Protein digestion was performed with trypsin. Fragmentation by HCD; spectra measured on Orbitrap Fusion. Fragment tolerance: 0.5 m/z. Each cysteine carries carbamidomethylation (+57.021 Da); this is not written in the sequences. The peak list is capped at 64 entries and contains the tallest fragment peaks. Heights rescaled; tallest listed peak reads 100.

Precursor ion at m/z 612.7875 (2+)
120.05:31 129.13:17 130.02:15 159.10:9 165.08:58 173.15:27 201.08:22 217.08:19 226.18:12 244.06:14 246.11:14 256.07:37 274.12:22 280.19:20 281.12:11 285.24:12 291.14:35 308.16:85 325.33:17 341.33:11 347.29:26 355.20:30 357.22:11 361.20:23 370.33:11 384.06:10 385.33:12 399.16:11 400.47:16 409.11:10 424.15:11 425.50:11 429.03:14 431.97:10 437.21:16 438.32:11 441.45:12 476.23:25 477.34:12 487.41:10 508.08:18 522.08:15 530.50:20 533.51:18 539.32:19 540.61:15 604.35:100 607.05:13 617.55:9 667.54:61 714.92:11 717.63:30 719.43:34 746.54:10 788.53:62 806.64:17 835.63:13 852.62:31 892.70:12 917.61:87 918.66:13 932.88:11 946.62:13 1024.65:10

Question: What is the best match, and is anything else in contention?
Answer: {"FCEALQEATR": "99%"}

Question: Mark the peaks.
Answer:
- y3, 347.29
- y4, 476.23
- y5, 604.35
- y6, 717.63
- y7, 788.53
- y8, 917.61
- y9^2, 539.32
- b2, 308.16
- b3, 437.21
- b4, 508.08
- a2, 280.19
- a3, 409.11
- y8 iso1, 918.66

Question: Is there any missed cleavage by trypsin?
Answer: The peptide contains none.

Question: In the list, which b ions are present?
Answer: b2, b3 and b4.

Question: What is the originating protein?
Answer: Putative fatty acid synthase multidomain protein (RkpA-like wcbR-like) (TK0001_4078, A0A2N9ATX9), residues 800 to 809.